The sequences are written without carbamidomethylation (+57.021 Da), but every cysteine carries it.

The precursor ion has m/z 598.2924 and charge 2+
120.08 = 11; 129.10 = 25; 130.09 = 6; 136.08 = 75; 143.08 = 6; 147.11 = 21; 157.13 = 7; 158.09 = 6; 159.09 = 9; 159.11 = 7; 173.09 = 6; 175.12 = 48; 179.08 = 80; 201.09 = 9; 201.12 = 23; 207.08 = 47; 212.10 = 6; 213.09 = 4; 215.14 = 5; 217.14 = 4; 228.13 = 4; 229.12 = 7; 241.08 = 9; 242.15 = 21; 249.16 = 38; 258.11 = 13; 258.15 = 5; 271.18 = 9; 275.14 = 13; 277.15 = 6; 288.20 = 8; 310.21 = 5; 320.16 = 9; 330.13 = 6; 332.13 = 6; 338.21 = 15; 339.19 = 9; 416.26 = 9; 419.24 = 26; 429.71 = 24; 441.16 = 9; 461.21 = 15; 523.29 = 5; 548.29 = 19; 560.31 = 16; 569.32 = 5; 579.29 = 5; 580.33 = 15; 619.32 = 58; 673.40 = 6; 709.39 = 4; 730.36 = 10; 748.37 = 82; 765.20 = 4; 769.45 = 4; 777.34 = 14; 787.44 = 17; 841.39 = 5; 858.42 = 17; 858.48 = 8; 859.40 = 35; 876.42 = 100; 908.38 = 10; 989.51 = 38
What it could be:
1. [Carbamyl]-YIQEAEMLR, 0.99
PTMs: carbamylation on the N-terminus | Theoretical neutral mass: 1194.5703 Da | Precursor error: -0.1 ppm | Bond coverage: 8 of 8 | Source protein: Cleavage stimulation factor subunit 1 (CSTF1, Q05048) | Species: Homo sapiens | Precursor neutral mass: 1194.570 Da | Order not shown by the fragments: none
Peaks accounted for:
136.08 imm Y
158.09 y1-NH3+
173.09 internal EA-CO
175.12 y1+
179.08 a1+
201.09 internal EA
207.08 b1+
242.15 internal IQ
258.11 internal QE
271.18 y2-NH3+
288.20 y2+
320.16 b2+
330.13 internal EAE
332.13 internal AEM
419.24 y3+
429.71 y7-H2O++
548.29 y4+
619.32 y5+
730.36 y6-H2O+
748.37 y6+
777.34 b6+
858.42 y7-H2O+
859.40 y7-NH3+
876.42 y7+
908.38 b7+
989.51 y8+

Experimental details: The material is from Homo sapiens. The sample: clinical group: histologically normal; time: adult; material: CD4+ T cells; extract: basic reversed-phase peptide fractionation; method: basic reversed-phase fractionation, LTQ Orbitrap Elite; fraction: 15. The digestion used trypsin. The method of fragmentation was HCD.